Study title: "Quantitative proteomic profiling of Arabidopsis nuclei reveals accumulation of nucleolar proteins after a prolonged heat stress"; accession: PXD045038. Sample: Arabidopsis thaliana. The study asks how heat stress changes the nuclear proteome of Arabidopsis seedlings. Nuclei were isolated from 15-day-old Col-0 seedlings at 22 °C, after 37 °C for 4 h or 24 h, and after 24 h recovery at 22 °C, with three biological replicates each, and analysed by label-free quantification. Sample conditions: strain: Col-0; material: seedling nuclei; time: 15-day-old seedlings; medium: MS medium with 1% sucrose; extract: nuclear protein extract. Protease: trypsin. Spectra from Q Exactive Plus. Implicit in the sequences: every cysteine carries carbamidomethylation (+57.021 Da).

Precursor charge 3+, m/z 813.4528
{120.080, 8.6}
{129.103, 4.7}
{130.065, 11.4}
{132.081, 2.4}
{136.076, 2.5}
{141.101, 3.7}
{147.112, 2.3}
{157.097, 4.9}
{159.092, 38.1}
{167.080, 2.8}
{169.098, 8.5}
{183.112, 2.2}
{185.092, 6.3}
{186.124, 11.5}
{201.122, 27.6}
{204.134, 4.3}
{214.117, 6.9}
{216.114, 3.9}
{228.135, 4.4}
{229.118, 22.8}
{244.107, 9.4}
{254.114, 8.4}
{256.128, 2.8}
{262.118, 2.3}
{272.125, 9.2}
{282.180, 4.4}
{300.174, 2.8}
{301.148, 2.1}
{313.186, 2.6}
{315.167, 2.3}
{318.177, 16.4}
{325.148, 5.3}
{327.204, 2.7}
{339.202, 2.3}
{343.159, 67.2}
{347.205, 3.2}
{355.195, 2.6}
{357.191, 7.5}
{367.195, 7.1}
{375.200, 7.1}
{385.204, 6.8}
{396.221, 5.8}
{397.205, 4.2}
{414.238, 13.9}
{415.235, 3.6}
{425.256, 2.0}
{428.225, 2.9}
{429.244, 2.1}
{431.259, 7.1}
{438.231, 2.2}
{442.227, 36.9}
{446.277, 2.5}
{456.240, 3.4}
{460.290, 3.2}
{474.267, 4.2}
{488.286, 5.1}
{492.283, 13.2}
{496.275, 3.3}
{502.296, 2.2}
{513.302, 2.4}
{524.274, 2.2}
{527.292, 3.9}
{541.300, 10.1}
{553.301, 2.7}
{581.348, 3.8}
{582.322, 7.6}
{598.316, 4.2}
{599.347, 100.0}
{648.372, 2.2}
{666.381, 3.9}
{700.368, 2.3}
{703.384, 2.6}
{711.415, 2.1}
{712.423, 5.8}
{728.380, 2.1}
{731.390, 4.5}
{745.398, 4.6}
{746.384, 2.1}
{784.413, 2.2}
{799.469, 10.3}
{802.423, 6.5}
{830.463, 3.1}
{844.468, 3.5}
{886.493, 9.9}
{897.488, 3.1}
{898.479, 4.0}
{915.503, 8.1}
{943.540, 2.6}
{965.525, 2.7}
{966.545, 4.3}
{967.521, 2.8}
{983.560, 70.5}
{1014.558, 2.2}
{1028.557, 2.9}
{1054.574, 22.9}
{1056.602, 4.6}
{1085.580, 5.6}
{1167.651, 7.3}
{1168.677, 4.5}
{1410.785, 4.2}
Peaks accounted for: {"y1": 147.112, "y2": 204.134, "y3": 318.177, "y4": 431.259, "y5": 502.296, "y6": 599.347, "y6(2+)": 300.174, "y7": 712.423, "y8": 799.469, "y9": 886.493, "y10": 983.560, "y10(2+)": 492.283, "y11": 1054.574, "y12": 1167.651, "y14": 1410.785, "b2": 229.118, "b3": 343.159, "b4": 442.227, "b5": 541.300, "b6": 598.316, "b7": 745.398, "b8": 802.423, "b9": 915.503, "b10": 1028.557, "b11": 1085.580, "y1-H2O": 129.103, "y2-H2O": 186.124, "y3-NH3": 301.148, "y4-NH3": 414.238, "y6-NH3": 582.322, "y10-H2O": 965.525, "b3-H2O": 325.148, "b5-NH3": 524.274, "b8-H2O": 784.413, "b9-H2O": 897.488, "b9-NH3": 898.479, "a2": 201.122, "a3": 315.167, "a5": 513.302, "int(AP-CO)": 141.101, "int(VG)": 157.097, "int(PS-H2O)": 167.080, "int(AP)": 169.098, "int(PS)": 185.092, "int(NV)": 214.117, "int(GW-CO)": 216.114, "int(LN)": 228.135, "int(GW)": 244.107, "int(PSS-H2O)": 254.114, "int(APS)": 256.128, "int(GFG)": 262.118, "int(PSS)": 272.125, "int(LAP)": 282.180, "int(NVV)": 313.186, "int(IGW)": 357.191, "int(GFGL)": 375.200, "int(PSSI)": 385.204, "int(PAIN)": 396.221, "int(GWLA)": 428.225, "imm. F": 120.080, "imm. W": 159.092}
Sequence: DLNVVGFGLIGWLAPSSIPAINGK, 0.99
PTMs: none
Chemical formula: C114H180N28O31
Monoisotopic mass: 2437.3369 Da
Error: -0.1 ppm
Bond coverage: 22 of 23